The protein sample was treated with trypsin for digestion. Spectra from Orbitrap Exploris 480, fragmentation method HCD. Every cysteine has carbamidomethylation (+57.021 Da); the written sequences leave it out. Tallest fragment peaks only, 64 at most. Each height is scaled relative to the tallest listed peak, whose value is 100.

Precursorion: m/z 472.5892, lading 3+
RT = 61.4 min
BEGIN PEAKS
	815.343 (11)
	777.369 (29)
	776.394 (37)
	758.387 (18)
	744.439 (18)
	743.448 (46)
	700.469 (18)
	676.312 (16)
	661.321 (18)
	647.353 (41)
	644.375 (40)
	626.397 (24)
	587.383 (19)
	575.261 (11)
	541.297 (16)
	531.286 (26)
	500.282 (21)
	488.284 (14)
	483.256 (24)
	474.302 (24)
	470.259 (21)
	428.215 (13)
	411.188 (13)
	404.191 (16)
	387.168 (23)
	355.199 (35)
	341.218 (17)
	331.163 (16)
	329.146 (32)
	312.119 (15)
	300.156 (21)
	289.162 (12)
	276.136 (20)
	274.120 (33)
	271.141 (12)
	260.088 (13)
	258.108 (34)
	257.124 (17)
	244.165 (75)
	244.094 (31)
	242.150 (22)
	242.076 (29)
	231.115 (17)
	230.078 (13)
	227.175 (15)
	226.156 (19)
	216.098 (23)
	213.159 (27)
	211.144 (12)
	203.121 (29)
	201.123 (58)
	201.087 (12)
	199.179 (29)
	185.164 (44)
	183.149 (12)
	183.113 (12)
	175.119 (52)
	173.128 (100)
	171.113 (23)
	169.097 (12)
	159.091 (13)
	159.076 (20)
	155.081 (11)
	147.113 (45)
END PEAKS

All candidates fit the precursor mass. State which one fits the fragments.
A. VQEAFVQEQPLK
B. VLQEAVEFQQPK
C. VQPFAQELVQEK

Pick B, VLQEAVEFQQPK. Matching b and y ions: 2 for A, 9 for B and 1 for C.

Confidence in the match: 99%
Peak annotations: 147.11 = y1, 185.16 = a2, 213.16 = b2, 226.16 = y2-H2O, 244.17 = y2, 300.16 = EAV internal, 329.15 = QEA internal, 341.22 = b3, 355.20 = y3-NH3, 404.19 = FQQ internal, 428.22 = QEAV internal, 470.26 = b4, 483.26 = y4-NH3, 500.28 = y4, 541.30 = b5, 647.35 = y5, 758.39 = y6-H2O, 776.39 = y6